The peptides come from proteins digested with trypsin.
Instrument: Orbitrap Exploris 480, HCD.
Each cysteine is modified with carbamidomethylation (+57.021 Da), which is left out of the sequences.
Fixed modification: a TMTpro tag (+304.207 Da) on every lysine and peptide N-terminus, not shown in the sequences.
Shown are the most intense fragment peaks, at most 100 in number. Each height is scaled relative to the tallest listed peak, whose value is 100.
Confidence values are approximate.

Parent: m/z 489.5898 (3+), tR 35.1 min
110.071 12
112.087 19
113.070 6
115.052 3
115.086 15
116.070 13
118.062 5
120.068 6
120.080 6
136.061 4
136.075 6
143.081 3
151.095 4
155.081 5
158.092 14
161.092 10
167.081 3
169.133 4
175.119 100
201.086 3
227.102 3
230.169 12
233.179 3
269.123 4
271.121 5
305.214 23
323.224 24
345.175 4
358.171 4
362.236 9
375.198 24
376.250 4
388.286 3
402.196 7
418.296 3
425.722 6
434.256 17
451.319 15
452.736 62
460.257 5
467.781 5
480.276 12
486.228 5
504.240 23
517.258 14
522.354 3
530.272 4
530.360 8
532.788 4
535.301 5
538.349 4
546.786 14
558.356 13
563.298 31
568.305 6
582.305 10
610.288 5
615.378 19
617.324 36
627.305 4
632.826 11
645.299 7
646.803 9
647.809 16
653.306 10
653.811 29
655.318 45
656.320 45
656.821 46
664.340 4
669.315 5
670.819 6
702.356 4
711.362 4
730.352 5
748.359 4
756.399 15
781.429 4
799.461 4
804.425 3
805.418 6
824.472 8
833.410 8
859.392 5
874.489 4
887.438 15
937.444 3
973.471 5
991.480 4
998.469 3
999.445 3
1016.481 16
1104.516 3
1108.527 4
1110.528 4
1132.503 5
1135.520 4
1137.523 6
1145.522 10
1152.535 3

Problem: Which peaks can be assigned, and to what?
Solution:
| m/z | ion |
|---|---|
| 112.087 | immonium R-NH3 |
| 158.092 | y1-NH3 |
| 175.119 | y1 |
| 305.214 | intact tag |
| 345.175 | y8+++ |
| 358.171 | y3-NH3 |
| 375.198 | y3 |
| 425.722 | b4++ |
| 434.256 | b1 |
| 452.736 | y7++ |
| 486.228 | y4-H2O |
| 504.240 | y4 |
| 517.258 | y8++ |
| 530.272 | int(EMRL) |
| 535.301 | a2 |
| 546.786 | b6++ |
| 563.298 | b2 |
| 582.305 | b7++ |
| 617.324 | y5 |
| 756.399 | y6-NH3 |
| 833.410 | b4-NH3 |
| 887.438 | y7-NH3 |
| 1016.481 | y8-NH3 |

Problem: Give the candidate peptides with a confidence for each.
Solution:
1. EEMRLEAER 99%